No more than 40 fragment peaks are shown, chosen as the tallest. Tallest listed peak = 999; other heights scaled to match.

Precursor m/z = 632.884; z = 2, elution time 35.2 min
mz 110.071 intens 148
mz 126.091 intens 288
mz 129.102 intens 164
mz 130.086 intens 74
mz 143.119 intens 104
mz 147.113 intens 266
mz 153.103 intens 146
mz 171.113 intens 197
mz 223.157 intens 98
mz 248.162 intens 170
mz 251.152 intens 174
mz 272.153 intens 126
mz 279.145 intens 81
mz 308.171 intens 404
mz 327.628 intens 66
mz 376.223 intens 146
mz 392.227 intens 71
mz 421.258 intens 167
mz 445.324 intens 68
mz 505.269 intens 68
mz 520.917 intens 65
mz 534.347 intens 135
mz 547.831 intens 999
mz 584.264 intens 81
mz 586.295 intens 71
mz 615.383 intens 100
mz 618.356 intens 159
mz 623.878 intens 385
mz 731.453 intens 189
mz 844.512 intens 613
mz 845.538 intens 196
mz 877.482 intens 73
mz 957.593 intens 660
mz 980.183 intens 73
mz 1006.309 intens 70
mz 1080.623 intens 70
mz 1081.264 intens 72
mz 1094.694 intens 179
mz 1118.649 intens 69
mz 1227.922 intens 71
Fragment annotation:
| m/z | ion |
|---|---|
| 147.113 | y1 |
| 248.162 | y2 |
| 376.223 | y4 |
| 505.269 | y5 |
| 618.356 | y6 |
| 844.512 | y8 |
| 957.593 | y9 |
| 547.831 | y10²⁺ |
| 171.113 | b1 |
| 308.171 | b2 |
| 421.258 | b3 |
| 534.347 | b4 |
| 1118.649 | b10 |
| 129.102 | y1-H2O |
| 130.086 | y1-NH3 |
| 143.119 | a1 |
| 623.878 | prec-H2O²⁺ |
| 223.157 | HI-CO internal |
| 251.152 | HI internal |
| 110.071 | immonium H |
Matches:
1. [Acetyl]-KHILIIEGATK (prob. 99%)
PTMs: acetylation on the N-terminus
Cleavages seen: 9 of 10
Source protein: Myosin-binding protein C, slow-type (MYBPC1, Q00872)
Location: 397-407
Taxon: Homo sapiens
Precursor neutral mass: 1263.753 Da

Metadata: Species of origin: Homo sapiens. The protease here was trypsin. Spectra were acquired by HCD fragmentation.